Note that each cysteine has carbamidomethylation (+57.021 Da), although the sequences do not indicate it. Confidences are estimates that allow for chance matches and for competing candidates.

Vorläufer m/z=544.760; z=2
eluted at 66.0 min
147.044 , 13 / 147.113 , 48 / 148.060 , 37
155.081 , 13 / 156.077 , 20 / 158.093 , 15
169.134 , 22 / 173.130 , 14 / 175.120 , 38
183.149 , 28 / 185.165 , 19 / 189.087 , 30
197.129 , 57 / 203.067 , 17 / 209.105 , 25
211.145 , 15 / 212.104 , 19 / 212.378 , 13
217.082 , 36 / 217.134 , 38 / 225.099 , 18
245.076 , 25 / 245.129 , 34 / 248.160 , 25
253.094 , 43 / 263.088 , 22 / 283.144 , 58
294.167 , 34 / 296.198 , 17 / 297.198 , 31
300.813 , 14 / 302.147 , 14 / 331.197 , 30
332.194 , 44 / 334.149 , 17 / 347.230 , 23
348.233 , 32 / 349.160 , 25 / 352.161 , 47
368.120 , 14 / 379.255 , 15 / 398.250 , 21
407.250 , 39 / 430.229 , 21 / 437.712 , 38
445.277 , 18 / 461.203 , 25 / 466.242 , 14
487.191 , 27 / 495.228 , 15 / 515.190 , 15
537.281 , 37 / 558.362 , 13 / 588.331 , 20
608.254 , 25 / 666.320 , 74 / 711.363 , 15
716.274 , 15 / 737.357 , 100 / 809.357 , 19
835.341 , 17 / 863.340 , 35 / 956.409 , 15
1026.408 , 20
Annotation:
175.120  y1
466.242  y4
537.281  y5
666.320  y6
737.357  y7
437.712  y8(2+)
495.228  y9(2+)
352.161  b3
158.093  y1-17
302.147  y3-17
334.149  b3-18
Peptide call: VDHAEAFSGR, probability 0.99
Modifications: none | Chemical formula: C46H69N15O16 | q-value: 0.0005 | Neutral mass: 1087.505 Da | Specificity: one end was not made by the enzyme | Stretches of unproven order: F7-G9

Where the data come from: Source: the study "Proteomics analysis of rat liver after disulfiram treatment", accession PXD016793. The sample derives from Rattus norvegicus. The sample: strain: Sprague-Dawley; material: liver; treatment: disulfiram; dose: 100 mg/kg body weight; medium: standard diet; time: 12 weeks. The protease used was trypsin. MS/MS on Q Exactive, fragmentation by HCD.